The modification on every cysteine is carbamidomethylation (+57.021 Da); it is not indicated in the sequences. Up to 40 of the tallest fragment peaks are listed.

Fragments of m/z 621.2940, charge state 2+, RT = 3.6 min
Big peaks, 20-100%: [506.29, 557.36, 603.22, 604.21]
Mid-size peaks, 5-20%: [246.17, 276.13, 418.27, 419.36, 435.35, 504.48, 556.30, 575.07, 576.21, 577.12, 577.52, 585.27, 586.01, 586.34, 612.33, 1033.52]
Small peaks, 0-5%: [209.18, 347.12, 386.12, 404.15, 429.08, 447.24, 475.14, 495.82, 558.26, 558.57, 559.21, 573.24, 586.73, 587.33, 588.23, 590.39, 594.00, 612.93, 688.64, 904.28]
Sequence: HAESEQNVATR
How sure: very likely, 90%
Modified residues: none | Monoisotopic mass: 1240.5796 Da | Precursor mass error: -5.0 ppm | Matched intensity: 12% | Measured neutral mass: 1240.573 Da
Assigned peaks: 209.18 = b2; 276.13 = y2; 347.12 = y3; 612.33 = precursor-H2O^2+; 904.28 = y8; 1033.52 = y9

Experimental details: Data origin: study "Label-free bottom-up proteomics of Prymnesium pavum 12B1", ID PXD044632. Biological source: Prymnesium parvum. Digestion of the proteins employed trypsin. Note that the data were acquired on Orbitrap Fusion with CID fragmentation. The fragment scans are low resolution (about ±0.5 m/z).